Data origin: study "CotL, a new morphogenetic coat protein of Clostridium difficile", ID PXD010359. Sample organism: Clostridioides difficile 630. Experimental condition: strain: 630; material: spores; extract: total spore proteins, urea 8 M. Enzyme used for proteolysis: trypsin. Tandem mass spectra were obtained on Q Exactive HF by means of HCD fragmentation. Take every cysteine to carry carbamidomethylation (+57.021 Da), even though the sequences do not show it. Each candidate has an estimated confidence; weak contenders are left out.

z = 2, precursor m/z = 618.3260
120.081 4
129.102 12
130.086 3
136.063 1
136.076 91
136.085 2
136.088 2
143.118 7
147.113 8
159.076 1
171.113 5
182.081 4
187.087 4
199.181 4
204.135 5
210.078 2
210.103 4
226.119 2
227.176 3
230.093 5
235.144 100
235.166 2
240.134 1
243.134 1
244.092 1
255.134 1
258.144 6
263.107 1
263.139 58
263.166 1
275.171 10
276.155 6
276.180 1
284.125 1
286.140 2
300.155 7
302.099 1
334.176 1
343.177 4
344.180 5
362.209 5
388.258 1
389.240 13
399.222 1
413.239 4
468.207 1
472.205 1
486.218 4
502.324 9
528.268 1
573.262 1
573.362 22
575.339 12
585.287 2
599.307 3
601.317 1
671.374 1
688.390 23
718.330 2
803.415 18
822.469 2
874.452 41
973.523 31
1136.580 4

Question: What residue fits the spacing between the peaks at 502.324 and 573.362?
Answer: The match is alanine (A): gap 71.038, residue mass 71.037.

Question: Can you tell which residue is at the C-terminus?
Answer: Lysine, written K.

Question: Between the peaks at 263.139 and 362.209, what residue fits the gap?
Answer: Difference 99.070, in line with valine (V) (residue mass 99.068).

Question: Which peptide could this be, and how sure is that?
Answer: VYVADDALLEK (0.90)

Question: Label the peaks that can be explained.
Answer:
- a2, 235.144
- imm(Y), 136.076
- b2, 263.139
- y8, 874.452
- y9, 973.523
- y6, 688.390
- y5, 573.362
- y7, 803.415
- y3, 389.240
- y1-H2O, 129.102
- y4, 502.324
- y1, 147.113
- internal VA-CO, 143.118
- internal DAL, 300.155
- y2, 276.155
- y2-H2O, 258.144
- b3, 362.209
- internal VA, 171.113
- internal DALL, 413.239
- y10, 1136.580
- internal LL-CO, 199.181
- y1-NH3, 130.086
- internal LL, 227.176
- internal VAD, 286.140
- internal LE, 243.134
- internal ADD, 302.099
- internal YVA, 334.176

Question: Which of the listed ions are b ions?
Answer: b2 and b3.